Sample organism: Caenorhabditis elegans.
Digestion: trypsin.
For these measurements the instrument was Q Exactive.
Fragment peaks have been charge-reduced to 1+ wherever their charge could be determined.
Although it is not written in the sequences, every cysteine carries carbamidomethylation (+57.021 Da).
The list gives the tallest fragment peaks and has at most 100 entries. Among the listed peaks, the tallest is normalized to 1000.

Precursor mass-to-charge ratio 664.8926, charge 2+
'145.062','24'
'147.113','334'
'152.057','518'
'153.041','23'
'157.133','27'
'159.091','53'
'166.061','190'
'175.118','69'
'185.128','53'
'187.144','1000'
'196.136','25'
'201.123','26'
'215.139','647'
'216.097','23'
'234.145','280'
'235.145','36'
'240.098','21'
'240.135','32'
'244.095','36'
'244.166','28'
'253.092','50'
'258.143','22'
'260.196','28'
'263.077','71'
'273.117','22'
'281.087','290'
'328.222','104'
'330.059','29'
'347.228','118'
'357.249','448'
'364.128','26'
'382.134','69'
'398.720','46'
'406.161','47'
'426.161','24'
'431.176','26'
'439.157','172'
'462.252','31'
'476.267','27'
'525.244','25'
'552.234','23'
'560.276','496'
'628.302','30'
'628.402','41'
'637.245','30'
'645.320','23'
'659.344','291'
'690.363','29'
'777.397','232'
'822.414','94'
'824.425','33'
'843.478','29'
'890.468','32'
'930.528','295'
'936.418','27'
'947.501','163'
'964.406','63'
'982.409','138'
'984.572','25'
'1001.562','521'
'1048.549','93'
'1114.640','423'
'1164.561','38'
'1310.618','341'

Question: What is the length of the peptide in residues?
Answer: Number of residues: 13.

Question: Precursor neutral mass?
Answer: 1327.771 Da = 2 × (m/z − 1.00728).

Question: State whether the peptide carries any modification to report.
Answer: No reportable modification.

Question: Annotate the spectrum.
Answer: y1 +K 147.11; y2 +I 260.20; y3 +P 357.25; y6 +SAL 628.40; y9 +SNT 930.53; y10 +A 1001.56; y11 +I 1114.64; b2 +TI 215.14; b3 +I 328.22; a2 187.14; internal-IA-CO 157.13; internal-IA 185.13; internal-NT 216.10; internal-ASN 273.12

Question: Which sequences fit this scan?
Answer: TIIASNTSALPIK
How sure: 99%

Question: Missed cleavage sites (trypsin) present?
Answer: No missed cleavages.

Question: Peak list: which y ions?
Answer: y1, y2, y3, y6, y9, y10 and y11.

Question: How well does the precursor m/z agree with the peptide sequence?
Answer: The mass error is -0.4 ppm, as the calculated m/z is 664.8928.